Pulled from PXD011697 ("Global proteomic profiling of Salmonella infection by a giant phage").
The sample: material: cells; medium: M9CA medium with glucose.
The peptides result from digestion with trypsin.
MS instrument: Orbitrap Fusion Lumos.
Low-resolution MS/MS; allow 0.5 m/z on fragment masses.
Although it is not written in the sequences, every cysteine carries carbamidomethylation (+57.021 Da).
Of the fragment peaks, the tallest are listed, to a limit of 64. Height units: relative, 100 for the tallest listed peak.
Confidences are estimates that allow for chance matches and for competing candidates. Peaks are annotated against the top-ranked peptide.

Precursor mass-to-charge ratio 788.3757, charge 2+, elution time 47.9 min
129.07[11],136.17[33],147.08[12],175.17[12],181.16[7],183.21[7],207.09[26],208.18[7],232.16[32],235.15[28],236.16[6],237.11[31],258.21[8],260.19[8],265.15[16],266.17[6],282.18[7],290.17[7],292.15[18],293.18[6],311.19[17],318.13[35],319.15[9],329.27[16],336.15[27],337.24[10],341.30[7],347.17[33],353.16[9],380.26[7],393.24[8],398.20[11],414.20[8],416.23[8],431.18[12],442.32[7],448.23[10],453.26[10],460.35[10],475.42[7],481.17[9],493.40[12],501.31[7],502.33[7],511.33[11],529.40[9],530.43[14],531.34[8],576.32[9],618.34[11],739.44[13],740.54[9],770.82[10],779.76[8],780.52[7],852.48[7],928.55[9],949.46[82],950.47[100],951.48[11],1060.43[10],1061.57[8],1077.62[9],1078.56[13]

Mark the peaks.
175.17 = y1+; 232.16 = y2+; 347.17 = y3+; 448.23 = y4+; 576.32 = y5+; 739.44 = y6+; 852.48 = y7+; 949.46 = y8+; 475.42 = y8++; 1077.62 = y9+; 235.15 = b2+; 336.15 = b3+; 329.27 = y3-H2O+; 431.18 = y4-NH3+; 530.43 = y9-H2O++; 318.13 = b3-H2O+; 481.17 = b4-H2O+; 207.09 = a2+; 136.17 = immonium Y

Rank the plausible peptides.
AYTYQPIYQTDGR (confident)

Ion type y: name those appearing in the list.
y1, y2, y3, y4, y5, y6, y7, y8 and y9.

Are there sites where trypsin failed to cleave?
Zero.

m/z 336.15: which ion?
The signal at m/z 336.15 corresponds to b3+, namely the first 3 residues (AYT), charge 1+.

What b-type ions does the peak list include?
b2 and b3.